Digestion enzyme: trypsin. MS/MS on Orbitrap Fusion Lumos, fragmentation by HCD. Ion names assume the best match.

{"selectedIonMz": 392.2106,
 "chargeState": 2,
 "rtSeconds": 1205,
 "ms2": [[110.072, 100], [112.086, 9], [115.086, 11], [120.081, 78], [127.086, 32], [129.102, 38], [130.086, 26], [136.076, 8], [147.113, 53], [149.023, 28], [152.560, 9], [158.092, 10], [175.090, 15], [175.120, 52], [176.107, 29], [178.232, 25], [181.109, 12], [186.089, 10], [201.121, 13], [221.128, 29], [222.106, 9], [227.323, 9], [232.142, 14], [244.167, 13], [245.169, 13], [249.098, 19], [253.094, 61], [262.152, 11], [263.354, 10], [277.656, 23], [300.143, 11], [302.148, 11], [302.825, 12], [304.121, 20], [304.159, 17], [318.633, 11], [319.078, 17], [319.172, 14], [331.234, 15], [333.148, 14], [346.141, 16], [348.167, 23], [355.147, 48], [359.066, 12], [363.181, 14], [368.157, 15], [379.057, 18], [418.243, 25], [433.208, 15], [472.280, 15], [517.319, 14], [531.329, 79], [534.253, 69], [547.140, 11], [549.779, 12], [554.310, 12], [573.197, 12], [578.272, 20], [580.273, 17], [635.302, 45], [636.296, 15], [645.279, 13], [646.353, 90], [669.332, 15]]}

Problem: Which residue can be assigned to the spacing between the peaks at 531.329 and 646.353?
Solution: The distance between the peaks is 115.024, which fits the residue mass of aspartate (D), 115.027.

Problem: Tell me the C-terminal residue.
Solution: R = arginine.

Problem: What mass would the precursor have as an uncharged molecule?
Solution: 782.407 Da, from (m/z − 1.00728) × 2.

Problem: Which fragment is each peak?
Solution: 175.120 = y1, 232.142 = y2, 319.172 = y3, 418.243 = y4, 531.329 = y5, 646.353 = y6, 253.094 = b2, 158.092 = y1-17, 302.148 = y3-17, 348.167 = b3-18, 110.072 = imm(H), 112.086 = imm(R-17)

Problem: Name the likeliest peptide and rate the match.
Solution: HDLVSGR
Assignment confidence: 0.99

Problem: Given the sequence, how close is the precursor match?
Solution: Theoretical m/z 392.2090; mass error +4.0 ppm.

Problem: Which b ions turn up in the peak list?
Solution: b2.

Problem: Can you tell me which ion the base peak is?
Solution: m/z: 110.072 | Ion: imm(H) | Description: the immonium ion of histidine

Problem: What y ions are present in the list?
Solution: y1, y2, y3, y4, y5 and y6.